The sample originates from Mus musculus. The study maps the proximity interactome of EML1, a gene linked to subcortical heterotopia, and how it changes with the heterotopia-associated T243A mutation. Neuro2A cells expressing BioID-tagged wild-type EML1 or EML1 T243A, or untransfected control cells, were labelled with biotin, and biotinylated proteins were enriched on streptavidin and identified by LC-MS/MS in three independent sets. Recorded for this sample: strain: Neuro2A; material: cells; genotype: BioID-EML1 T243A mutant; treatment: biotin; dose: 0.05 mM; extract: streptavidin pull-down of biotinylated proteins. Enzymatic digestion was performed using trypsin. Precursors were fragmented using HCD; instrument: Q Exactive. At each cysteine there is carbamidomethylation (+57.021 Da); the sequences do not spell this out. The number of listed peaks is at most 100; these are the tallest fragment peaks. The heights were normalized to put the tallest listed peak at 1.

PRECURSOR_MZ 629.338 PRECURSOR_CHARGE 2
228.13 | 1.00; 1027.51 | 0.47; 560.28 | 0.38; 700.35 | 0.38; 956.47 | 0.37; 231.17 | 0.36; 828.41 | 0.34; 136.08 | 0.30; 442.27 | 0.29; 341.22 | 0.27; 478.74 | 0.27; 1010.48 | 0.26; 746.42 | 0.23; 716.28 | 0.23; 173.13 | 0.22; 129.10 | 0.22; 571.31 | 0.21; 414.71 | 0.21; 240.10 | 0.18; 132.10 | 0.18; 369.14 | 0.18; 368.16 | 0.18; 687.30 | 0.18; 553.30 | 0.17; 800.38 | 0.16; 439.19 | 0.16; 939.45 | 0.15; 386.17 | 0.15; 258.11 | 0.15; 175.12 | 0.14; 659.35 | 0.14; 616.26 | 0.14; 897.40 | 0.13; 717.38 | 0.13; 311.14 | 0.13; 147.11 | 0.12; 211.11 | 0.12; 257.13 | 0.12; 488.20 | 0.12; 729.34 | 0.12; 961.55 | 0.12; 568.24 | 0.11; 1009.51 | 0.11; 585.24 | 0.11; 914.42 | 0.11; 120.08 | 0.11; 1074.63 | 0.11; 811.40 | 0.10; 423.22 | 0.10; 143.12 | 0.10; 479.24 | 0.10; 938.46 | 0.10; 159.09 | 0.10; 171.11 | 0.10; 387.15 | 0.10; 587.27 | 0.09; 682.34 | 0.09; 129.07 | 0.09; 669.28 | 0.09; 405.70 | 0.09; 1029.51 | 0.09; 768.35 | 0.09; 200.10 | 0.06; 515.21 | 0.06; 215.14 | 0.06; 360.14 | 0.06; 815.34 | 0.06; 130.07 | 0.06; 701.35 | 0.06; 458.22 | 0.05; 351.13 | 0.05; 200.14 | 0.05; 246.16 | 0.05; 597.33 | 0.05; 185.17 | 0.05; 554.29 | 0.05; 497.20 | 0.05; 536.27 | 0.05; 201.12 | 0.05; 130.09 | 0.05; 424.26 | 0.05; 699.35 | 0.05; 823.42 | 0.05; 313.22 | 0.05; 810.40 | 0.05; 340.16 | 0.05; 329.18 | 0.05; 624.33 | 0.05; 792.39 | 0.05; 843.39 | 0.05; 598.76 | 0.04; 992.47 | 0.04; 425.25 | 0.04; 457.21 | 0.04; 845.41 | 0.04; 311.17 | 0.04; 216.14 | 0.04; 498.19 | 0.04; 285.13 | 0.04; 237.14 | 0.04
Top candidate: LNITEEQQAVL (high)
PTMs: none | Chemical formula: C54H92N14O20 | Share of listed intensity explained: 45% | Bond coverage: 9 of 10 | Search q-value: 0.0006 | From protein: Echinoderm microtubule-associated protein-like 1 (Eml1, Q05BC3) | Location: 66-76 | Protein's organism: Mus musculus | Measured neutral mass: 1256.661 Da | Peptide ends: one end was not made by the enzyme
Matched peaks: 132.10 is y1; 200.14 is a2; 211.11 is b2-NH3; 228.13 is b2; 231.17 is y2; 313.22 is a3; 329.18 is int(NIT); 341.22 is b3; 360.14 is int(TEE); 368.16 is int(EQQ-H2O); 369.14 is int(EEQ-H2O); 386.17 is int(EQQ); 387.15 is int(EEQ); 424.26 is b4-H2O; 442.27 is b4; 457.21 is int(EQQA); 458.22 is int(NITE); 488.20 is int(TEEQ); 515.21 is int(EEQQ); 553.30 is b5-H2O; 571.31 is b5; 682.34 is b6-H2O; 700.35 is b6; 810.40 is b7-H2O; 828.41 is b7; 938.46 is b8-H2O; 939.45 is b8-NH3; 956.47 is b8; 1009.51 is b9-H2O; 1010.48 is b9-NH3; 1027.51 is b9